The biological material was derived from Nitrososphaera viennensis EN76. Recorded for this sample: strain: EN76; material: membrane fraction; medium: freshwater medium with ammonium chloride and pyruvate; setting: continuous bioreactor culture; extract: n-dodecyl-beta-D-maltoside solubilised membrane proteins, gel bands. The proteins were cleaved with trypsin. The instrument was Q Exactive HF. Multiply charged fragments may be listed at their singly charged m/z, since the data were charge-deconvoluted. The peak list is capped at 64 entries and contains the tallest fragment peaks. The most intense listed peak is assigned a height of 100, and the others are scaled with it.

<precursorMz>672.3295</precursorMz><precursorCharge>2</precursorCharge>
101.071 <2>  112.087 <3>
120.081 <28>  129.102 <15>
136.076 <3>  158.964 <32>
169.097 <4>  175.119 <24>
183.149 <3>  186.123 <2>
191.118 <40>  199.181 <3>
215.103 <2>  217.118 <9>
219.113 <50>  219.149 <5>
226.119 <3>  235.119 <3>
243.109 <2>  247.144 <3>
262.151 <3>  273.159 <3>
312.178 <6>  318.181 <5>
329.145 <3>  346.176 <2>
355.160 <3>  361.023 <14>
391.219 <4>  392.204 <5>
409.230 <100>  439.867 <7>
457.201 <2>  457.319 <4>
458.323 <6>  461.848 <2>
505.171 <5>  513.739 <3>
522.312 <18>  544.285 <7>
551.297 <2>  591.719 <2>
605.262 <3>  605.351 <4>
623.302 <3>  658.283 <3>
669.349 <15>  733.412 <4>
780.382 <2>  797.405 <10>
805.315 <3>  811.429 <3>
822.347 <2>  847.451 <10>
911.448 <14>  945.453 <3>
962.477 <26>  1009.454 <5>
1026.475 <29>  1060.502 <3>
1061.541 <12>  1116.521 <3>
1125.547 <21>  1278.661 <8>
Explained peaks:
| m/z | ion |
|---|---|
| 101.071 | imm Q |
| 112.087 | imm R-NH3 |
| 120.081 | imm F |
| 175.119 | y(1) |
| 191.118 | a(2) |
| 215.103 | internal VD |
| 219.113 | b(2) |
| 219.149 | internal FV-CO |
| 235.119 | internal PH |
| 243.109 | internal NQ |
| 247.144 | internal FV |
| 312.178 | y(2) |
| 318.181 | b(3) |
| 329.145 | internal VDN |
| 391.219 | y(3)-H2O |
| 392.204 | y(3)-NH3 |
| 409.230 | y(3) |
| 457.201 | internal VDNQ |
| 505.171 | internal DNQM[Oxidation] |
| 513.739 | y(8)²⁺ |
| 522.312 | y(4) |
| 605.351 | y(5)-CH4SO |
| 658.283 | b(6)-NH3 |
| 669.349 | y(5) |
| 733.412 | y(6)-CH4SO |
| 780.382 | y(6)-NH3 |
| 797.405 | y(6) |
| 805.315 | b(7)-NH3 |
| 822.347 | b(7) |
| 847.451 | y(7)-CH4SO |
| 911.448 | y(7) |
| 962.477 | y(8)-CH4SO |
| 1009.454 | y(8)-NH3 |
| 1026.475 | y(8) |
| 1061.541 | y(9)-CH4SO |
| 1125.547 | y(9) |
Putative peptide: AFVDNQM[Oxidation]IPHR
Conf.: 99%
Calculated mass: 1342.6452 Da | Precursor error: -0.6 ppm | Matched intensity: 75% | Protein: histidine kinase (NVIE_001570, A0A060HME2) | Position in protein: 81-91 | Species: Nitrososphaera viennensis | Observed mass: 1342.644 Da